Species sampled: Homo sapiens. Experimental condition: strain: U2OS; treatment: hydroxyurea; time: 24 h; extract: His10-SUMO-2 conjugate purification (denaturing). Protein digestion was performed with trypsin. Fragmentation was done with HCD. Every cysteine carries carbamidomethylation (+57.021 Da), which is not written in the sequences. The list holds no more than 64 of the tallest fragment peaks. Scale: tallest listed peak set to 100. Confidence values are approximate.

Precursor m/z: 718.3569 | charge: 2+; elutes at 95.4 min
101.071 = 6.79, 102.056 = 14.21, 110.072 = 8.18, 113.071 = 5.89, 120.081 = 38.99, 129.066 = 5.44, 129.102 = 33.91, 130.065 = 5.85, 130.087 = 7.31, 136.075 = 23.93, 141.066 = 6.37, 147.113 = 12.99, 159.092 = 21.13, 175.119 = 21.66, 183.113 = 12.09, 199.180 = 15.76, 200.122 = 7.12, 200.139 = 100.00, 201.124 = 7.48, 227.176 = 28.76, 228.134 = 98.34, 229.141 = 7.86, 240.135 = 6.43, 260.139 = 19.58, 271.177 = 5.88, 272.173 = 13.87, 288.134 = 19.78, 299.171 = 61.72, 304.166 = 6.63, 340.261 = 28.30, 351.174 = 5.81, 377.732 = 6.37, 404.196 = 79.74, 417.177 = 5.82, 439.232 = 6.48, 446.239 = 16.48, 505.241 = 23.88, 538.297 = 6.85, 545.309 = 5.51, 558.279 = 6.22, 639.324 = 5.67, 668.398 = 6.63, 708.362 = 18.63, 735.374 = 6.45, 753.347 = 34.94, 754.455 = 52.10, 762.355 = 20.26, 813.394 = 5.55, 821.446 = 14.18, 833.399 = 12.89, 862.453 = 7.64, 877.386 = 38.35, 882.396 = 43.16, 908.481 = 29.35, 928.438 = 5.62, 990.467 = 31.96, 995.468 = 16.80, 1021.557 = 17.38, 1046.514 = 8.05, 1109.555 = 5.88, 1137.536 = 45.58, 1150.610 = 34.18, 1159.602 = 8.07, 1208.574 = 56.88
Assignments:
147.113,y1 +K
404.196,y3 +PC
505.241,y4 +T
762.355,y6 +WA
877.386,y7 +D
990.467,y8 +I
1137.536,y9 +F
1208.574,y10 +A
228.134,b2 +NL
299.171,b3 +A
446.239,b4 +F
129.102,y1-H2O
130.087,y1-NH3
200.139,a2
271.177,a3
120.081,imm. F
159.092,imm. W
Candidate: NLAFIDWATPCK
Reliability: 99%
Modified residues: only the fixed ones; Formula: C66H98N16O18S; Calculated monoisotopic mass: 1434.6966 Da; Matched intensity: 52%; Order not fixed by the main ion series: N1-L2, W7-A8, P10-C11